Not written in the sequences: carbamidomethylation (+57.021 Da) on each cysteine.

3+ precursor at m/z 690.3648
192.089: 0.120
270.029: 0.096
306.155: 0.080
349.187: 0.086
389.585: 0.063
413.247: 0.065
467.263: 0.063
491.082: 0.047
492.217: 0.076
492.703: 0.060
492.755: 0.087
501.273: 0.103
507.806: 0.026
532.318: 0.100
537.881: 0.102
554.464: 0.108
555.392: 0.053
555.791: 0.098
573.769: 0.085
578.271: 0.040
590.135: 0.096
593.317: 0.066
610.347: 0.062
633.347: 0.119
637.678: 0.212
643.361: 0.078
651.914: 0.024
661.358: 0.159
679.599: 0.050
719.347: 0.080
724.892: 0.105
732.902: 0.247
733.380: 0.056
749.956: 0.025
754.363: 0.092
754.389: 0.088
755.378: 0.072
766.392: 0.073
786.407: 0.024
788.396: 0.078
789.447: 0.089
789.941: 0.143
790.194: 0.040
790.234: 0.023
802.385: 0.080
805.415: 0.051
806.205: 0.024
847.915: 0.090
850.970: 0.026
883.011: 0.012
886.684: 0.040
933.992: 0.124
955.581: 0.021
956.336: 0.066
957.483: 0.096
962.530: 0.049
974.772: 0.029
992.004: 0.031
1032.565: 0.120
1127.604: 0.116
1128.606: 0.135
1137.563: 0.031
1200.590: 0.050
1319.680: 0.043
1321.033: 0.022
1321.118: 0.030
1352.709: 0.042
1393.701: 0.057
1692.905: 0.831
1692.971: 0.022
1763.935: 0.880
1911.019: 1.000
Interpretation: SAFADLLSHPQQIDTALNK
Probability: 0.90
Close rivals: none in contention
Modified residues: none | Elemental formula: C91H145N25O30 | Monoisotopic mass: 2068.0589 Da | Mass error: +6.6 ppm | Intensity explained: 51% | Cleavages seen: 8 of 18 | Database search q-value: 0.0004 | Neutral mass: 2068.073 Da | Residues whose order the peaks leave open: S1-A2, L7-S8, P10-I13, D14-K19
Assignments:
| m/z | ion |
|---|---|
| 661.358 | y6 |
| 1127.604 | y10 |
| 732.902 | y13++ |
| 789.447 | y14++ |
| 1692.905 | y15 |
| 1763.935 | y16 |
| 1911.019 | y17 |
| 637.678 | y17+++ |
| 492.217 | b5 |
| 805.415 | b8 |
| 555.791 | y10-NH3++ |
| 467.263 | PQQI internal |
| 1128.606 | y10 13C |

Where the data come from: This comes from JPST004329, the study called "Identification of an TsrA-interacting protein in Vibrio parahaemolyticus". Sample details: organism: Vibrio parahaemolyticus; strain: RIMD2210633. Proteolysis: trypsin.